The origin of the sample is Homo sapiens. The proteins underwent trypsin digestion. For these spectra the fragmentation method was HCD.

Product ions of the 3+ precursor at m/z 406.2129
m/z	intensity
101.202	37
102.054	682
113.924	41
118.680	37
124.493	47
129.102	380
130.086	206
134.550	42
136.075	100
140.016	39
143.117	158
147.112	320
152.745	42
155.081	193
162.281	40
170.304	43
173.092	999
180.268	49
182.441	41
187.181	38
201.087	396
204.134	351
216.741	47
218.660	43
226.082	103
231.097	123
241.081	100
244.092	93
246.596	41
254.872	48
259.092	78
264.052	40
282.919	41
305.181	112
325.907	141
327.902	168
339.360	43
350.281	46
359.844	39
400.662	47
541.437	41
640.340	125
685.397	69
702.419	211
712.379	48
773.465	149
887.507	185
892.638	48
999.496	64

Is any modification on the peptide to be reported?
No modifications to list.

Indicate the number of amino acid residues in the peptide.
A total of 11 residues.

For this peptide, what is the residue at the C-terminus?
Residue: lysine (K).

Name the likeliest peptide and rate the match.
AEENAQRLTGK, high

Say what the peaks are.
a2 173.092
immonium E 102.054
b2 201.087
y1-H2O 129.102
y2 204.134
y1 147.112
y6 702.419
y1-NH3 130.086
y8 887.507
y7 773.465
internal-EE-CO 231.097
y3 305.181
internal-EN-H2O 226.082
internal-EE-H2O 241.081
internal-EN 244.092
internal-EE 259.092
y6-NH3 685.397

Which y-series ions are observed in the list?
y1, y2, y3, y6, y7 and y8.

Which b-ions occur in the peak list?
b2.

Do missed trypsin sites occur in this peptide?
The chain stayed uncut after R7, which makes 1.

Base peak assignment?
That's a2 at m/z 173.092, in other words the first 2 residues (AE), charge 1+, minus CO.